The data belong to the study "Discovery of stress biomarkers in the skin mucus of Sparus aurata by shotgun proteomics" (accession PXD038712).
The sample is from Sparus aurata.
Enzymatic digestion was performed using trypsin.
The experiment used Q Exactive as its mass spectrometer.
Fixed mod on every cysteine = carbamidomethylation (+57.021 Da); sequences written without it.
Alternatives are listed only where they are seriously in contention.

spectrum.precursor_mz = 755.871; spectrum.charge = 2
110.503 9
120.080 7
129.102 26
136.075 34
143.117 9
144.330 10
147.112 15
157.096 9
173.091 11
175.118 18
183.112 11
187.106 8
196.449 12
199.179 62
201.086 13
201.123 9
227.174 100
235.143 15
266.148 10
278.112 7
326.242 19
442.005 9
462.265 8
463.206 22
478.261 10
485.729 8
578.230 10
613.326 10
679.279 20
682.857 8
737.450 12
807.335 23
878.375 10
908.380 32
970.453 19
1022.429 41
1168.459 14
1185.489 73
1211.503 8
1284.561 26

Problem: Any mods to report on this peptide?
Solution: No, there is none to report.

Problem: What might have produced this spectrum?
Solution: LLVYNTQTDQCR - 99%

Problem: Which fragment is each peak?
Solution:
mz,ion
136.075,imm Y
175.118,y1
199.179,a2
227.174,b2
278.112,int(YN)
326.242,b3
463.206,y3
578.230,y4
679.279,y5
807.335,y6
908.380,y7
1022.429,y8
1168.459,y9-NH3
1185.489,y9
1284.561,y10

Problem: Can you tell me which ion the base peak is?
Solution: Ion: b2. m/z: 227.174. Corresponds to the first 2 residues (LL), charge 1+.

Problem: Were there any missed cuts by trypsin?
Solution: None were missed.

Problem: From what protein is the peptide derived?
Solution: Golgi reassembly-stacking protein 1-like (LOC115570424, A0A671XN89), residues 164 to 175.

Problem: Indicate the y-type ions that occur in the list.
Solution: y1, y3, y4, y5, y6, y7, y8, y9 and y10.